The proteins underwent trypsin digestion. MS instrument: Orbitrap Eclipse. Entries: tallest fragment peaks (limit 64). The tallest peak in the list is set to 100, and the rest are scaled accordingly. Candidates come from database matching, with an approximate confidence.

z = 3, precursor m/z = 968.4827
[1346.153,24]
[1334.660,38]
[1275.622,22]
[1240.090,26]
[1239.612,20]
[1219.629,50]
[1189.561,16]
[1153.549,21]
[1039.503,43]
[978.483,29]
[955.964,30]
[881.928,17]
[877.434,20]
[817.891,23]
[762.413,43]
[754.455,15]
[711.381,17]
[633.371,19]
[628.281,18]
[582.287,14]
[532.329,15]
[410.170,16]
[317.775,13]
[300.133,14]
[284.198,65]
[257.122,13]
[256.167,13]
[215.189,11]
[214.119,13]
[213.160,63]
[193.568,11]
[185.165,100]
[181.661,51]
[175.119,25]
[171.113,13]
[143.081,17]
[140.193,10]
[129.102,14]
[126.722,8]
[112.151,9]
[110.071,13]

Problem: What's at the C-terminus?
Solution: The residue is arginine (R).

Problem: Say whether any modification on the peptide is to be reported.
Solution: None to report.

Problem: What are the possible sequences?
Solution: IVAAATANNPAFGAHYDLQTDETGATKR (very strong, 99%)

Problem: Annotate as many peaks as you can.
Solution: imm. H 110.07; internal AA 143.08; internal VA 171.11; y(1)+ 175.12; a(2)+ 185.17; b(2)+ 213.16; internal AAA 214.12; b(3)+ 284.20; internal ANN 300.13; y(5)+ 532.33; y(6)+ 633.37; y(7)+ 762.41; y(14)++ 817.89; y(8)+ 877.43; y(16)++ 881.93; y(9)+ 978.48; y(19)++ 1039.50; y(21)++ 1153.55; y(11)+ 1219.63; y(12)+ 1334.66; y(26)++ 1346.15

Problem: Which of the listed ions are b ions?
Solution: b2 and b3.

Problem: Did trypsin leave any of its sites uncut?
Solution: The enzyme failed to cut after K27, giving a count of 1.